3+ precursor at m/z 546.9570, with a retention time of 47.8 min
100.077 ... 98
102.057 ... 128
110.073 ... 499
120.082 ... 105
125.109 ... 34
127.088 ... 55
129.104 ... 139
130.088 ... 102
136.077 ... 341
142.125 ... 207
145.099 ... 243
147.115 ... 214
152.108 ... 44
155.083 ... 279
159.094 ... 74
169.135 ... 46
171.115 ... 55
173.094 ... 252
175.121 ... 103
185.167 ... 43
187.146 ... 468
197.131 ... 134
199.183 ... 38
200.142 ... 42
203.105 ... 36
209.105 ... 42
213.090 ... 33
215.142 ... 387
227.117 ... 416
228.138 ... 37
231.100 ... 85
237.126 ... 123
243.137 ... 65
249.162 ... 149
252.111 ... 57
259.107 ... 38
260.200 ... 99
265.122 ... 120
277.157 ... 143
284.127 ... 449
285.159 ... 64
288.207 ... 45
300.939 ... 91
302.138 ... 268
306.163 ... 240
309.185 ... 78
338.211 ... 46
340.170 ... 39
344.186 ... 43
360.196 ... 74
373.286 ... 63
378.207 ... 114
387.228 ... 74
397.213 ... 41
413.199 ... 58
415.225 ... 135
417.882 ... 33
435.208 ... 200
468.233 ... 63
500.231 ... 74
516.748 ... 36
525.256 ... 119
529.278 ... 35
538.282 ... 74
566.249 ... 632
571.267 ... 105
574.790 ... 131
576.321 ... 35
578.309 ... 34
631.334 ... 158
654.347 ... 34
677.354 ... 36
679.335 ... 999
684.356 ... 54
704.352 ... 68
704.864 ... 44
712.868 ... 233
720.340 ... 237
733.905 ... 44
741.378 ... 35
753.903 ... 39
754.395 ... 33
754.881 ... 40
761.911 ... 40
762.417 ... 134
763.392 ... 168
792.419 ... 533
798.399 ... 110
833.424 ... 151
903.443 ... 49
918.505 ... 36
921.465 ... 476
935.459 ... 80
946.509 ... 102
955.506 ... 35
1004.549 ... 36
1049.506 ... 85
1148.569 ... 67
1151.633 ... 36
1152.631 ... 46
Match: ITYLVNHNIASWHA, almost certain, 99%
Mods: none
Error: +10.8 ppm
Bonds covered: 12 of 13
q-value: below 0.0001
Neutral mass: 1637.849 Da
Stretches of unproven order: H13-A14
Matched peaks:
mz,ion
227.117,y2
413.199,y3
500.231,y4
571.267,y5
684.356,y6
798.399,y7
935.459,y8
468.233,y8(2+)
1049.506,y9
525.256,y9(2+)
1148.569,y10
574.790,y10(2+)
631.334,y11(2+)
712.868,y12(2+)
763.392,y13(2+)
215.142,b2
378.207,b3
955.506,b8
209.105,y2-H2O
516.748,y9-NH3(2+)
704.352,y12-NH3(2+)
754.881,y13-NH3(2+)
197.131,b2-H2O
360.196,b3-H2O
187.146,a2
110.073,Imm-H
136.077,Imm-Y
159.094,Imm-W
Probable second peptide in the scan: ATEILMEMR [z=2] - b2 173.094, y1 175.121, b3 302.138, y2 306.163, b4 415.225, y3 435.208, y4 566.249, y5 679.335, y6 792.419, y7 921.465

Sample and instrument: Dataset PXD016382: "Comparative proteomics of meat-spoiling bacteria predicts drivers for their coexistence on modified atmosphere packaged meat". Conditions of this sample: material: bacterial cells; medium: meat simulation medium; time: exponential growth phase. The protease used was trypsin. Acquired on Q Exactive HF-X with HCD.